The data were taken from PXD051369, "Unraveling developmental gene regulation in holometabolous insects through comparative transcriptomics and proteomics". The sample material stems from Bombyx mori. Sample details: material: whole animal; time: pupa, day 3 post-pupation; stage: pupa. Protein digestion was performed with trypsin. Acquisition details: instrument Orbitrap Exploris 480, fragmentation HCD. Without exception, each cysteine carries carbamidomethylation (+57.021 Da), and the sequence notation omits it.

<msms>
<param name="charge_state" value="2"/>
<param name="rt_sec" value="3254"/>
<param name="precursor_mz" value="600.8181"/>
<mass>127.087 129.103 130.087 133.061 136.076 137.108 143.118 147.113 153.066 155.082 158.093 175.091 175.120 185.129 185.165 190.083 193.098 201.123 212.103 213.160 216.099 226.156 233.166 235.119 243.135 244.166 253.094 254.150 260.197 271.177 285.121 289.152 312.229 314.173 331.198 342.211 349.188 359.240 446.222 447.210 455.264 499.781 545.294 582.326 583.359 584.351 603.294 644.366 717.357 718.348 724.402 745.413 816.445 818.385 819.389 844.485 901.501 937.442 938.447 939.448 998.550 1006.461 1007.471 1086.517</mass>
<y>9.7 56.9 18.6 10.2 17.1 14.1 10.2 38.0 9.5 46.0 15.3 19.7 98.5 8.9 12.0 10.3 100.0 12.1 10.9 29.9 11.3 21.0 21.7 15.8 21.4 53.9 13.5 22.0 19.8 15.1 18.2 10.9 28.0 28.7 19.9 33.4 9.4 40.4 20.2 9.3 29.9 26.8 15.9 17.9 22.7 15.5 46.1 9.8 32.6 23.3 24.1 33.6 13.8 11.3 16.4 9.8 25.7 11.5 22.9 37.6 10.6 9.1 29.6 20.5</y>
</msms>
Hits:
1. MAPGVTVVN[+0.9840]SPK	0.99
PTMs: deamidation on N9
Molecular formula: C52H89N13O17S
Share of listed intensity explained: 29%
Bond coverage: 10 of 11
Taxon: Bombyx mori
Residues the ladder does not order: M1-A2
Explained peaks: y1+ (147.113), y2+ (244.166), y3+ (331.198), y4+ (446.222), y5+ (545.294), y6+ (644.366), y7+ (745.413), y8+ (844.485), y9+ (901.501), y10+ (998.550), y10++ (499.781), y1-H2O+ (129.103), y1-NH3+ (130.087), y2-H2O+ (226.156), y3-NH3+ (314.173), a2+ (175.091), int PGV (254.150)